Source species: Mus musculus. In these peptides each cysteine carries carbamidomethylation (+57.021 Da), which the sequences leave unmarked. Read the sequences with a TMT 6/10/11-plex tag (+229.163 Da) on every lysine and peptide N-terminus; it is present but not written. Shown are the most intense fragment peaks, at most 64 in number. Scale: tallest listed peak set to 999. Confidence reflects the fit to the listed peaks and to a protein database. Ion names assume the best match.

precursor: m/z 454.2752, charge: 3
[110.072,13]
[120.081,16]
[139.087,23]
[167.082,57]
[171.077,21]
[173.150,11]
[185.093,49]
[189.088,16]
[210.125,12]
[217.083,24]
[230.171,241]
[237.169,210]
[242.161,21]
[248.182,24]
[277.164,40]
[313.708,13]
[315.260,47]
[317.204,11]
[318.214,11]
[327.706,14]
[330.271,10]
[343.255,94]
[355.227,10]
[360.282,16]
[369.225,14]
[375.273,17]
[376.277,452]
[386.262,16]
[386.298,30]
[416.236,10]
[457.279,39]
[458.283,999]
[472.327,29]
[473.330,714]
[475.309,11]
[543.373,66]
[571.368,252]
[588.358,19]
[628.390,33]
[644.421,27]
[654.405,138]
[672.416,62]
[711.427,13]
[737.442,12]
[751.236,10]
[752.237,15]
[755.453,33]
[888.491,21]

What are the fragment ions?
376.277 y1 +K, 473.330 y2 +P, 237.169 y2++, 588.358 y3 +D, 343.255 b1 +L, 458.283 b2 +N[Deamidated], 571.368 b3 +L, 672.416 b4 +T, 888.491 b6 +TD, 654.405 b4-H2O, 755.453 b5-H2O, 315.260 a1, 543.373 a3, 644.421 a4, 189.088 internal TD-CO, 217.083 internal TD, 230.171 intact tag

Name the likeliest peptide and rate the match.
LN[Deamidated]LTTDPK
ID confidence: confident

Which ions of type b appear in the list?
b1, b2, b3, b4 and b6.

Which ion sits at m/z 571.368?
m/z 571.368 is labelled b3, which refers to the first 3 residues (LNL), charge 1+.

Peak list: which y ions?
y1, y2 and y3.